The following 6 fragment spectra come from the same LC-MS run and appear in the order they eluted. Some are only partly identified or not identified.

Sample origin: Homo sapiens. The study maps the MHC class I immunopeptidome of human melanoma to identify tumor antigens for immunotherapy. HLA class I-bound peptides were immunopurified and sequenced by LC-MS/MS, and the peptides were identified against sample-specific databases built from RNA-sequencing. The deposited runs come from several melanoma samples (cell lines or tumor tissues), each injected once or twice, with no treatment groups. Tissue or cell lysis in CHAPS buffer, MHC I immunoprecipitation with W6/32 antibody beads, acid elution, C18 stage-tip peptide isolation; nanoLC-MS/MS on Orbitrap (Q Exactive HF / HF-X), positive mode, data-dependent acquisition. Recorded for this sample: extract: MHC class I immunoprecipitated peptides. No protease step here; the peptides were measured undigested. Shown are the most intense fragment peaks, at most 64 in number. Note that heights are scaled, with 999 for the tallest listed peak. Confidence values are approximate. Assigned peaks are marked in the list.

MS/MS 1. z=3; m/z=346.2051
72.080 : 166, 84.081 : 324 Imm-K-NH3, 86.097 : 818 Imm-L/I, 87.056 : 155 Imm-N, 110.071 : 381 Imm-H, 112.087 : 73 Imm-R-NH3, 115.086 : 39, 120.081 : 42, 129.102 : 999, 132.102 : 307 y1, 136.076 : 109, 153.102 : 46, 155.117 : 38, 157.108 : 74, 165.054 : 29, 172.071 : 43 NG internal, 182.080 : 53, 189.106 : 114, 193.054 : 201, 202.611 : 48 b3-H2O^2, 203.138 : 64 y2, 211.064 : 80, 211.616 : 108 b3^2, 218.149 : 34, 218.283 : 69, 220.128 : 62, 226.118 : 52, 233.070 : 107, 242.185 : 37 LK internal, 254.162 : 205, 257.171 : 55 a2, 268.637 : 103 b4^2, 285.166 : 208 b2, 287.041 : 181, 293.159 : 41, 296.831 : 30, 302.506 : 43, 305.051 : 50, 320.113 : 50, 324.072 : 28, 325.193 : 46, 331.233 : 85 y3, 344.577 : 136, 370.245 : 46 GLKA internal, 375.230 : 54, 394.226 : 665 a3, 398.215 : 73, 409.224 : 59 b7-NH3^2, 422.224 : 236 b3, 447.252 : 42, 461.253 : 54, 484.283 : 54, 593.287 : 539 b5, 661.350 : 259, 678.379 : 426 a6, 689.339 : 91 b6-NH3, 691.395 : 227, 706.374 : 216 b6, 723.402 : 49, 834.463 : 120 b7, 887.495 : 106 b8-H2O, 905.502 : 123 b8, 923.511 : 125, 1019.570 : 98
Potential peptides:
1) RQHNGLKAL (prob. 0.99)
Theoretical neutral mass: 1035.5938 Da | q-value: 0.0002

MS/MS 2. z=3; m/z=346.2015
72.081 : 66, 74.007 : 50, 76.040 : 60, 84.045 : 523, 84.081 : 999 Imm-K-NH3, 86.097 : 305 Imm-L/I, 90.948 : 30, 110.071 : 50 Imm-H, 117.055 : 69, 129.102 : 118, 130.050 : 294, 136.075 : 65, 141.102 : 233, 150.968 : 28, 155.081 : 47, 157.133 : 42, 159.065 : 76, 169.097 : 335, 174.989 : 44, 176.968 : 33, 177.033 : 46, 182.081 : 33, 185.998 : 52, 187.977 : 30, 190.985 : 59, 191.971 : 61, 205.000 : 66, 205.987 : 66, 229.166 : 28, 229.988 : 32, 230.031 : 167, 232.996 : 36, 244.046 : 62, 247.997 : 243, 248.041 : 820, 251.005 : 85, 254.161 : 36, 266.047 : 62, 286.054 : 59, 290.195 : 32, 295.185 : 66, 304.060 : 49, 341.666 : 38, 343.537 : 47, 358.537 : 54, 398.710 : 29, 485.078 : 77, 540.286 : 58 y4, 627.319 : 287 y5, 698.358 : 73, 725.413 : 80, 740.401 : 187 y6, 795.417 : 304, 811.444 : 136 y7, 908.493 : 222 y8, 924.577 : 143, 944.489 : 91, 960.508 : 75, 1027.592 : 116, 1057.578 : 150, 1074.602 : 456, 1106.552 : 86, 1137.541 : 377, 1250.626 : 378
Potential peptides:
1) KPAISHRDL (prob. 0.80)
2) KPAISHRDI (prob. 0.10)
I/L variants: identical fragment masses.

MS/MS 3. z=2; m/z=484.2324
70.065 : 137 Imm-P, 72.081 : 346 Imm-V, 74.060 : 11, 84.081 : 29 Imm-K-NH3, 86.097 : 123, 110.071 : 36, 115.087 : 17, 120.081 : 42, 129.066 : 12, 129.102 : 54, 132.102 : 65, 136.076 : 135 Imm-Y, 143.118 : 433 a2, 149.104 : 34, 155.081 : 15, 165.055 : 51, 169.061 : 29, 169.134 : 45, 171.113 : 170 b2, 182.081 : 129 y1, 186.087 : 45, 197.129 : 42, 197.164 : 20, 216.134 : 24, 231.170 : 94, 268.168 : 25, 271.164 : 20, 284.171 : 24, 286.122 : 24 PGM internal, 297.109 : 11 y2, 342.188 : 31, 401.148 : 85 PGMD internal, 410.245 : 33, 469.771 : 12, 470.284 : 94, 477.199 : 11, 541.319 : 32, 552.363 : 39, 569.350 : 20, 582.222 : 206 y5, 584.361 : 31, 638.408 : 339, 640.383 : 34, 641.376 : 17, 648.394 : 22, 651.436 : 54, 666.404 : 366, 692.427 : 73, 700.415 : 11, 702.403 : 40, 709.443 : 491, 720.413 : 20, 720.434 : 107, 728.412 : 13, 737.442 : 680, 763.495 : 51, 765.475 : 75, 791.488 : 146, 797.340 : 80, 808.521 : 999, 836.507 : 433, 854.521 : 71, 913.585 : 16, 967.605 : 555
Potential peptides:
1) AVSKPGMDY (prob. 0.95)
Theoretical neutral mass: 966.4481 Da | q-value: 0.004
Likely co-fragmented peptide: GQRKPVAVL/2 at m/z 484.31, with 132.102 [y1], 186.087 [b2], 231.170 [y2], 342.188 [b3], 470.284 [b4], 666.404 [b6], 737.442 [b7], 836.507 [b8]

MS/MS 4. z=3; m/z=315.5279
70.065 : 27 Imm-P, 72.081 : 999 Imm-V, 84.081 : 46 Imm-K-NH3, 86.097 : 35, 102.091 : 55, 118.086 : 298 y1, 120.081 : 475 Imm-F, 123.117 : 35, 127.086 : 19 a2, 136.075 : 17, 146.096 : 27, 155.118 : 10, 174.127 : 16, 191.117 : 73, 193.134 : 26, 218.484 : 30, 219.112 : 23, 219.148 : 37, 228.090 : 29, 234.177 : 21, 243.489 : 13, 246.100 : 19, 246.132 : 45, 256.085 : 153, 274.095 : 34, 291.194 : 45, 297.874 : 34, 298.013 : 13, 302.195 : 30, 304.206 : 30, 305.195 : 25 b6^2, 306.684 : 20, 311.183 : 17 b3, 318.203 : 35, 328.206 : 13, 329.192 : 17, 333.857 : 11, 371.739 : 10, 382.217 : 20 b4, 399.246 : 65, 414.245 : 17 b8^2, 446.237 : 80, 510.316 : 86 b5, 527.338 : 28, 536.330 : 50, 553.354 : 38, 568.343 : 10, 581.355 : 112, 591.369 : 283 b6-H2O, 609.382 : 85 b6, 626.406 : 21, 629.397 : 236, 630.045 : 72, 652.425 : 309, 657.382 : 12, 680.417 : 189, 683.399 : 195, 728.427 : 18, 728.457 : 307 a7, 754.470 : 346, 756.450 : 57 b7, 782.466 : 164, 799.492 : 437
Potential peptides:
1) GPRAKVFAV (prob. 0.99)
Theoretical neutral mass: 943.5603 Da | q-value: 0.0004

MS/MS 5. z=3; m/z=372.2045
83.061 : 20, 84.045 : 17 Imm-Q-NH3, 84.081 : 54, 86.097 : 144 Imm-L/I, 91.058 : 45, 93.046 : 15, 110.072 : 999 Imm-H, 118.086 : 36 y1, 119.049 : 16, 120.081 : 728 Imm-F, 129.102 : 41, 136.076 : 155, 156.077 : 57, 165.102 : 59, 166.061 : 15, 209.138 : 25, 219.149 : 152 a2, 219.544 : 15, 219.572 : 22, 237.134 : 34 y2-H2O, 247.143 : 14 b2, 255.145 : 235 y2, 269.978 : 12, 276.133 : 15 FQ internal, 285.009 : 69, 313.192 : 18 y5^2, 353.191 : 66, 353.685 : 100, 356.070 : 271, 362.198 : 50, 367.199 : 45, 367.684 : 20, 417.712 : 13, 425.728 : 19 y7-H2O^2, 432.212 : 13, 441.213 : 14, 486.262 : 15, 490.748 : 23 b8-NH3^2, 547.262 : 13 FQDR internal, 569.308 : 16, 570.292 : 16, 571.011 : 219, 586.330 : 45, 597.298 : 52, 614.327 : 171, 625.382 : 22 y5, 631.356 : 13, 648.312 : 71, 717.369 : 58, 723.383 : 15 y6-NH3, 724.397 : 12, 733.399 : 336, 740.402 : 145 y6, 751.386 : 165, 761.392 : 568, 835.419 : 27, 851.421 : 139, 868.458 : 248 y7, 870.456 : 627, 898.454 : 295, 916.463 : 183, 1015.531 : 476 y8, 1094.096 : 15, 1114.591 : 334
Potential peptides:
1) VFQDRTLHV (prob. 0.99)
Theoretical neutral mass: 1113.5931 Da | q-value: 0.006

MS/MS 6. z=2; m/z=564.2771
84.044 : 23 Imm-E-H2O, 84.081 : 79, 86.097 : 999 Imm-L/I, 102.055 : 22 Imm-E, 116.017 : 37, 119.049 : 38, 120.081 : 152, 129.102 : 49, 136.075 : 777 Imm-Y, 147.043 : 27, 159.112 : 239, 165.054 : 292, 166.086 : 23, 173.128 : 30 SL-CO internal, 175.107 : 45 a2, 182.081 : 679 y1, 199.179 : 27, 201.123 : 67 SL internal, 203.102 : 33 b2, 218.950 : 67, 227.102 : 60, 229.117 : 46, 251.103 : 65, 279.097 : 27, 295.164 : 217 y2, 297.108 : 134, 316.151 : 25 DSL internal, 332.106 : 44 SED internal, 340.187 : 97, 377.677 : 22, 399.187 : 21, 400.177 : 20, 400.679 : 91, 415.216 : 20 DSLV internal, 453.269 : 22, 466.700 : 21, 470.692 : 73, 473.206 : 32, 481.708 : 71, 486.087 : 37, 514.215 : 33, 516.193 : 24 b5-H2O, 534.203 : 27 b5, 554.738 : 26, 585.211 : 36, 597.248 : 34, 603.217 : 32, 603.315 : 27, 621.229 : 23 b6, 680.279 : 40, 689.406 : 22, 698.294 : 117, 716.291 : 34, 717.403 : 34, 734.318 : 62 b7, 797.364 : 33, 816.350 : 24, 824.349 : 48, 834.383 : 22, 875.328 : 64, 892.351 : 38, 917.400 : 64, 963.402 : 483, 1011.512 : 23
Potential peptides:
1) TTSEDSLVLY (prob. 0.99)
Theoretical neutral mass: 1126.5394 Da | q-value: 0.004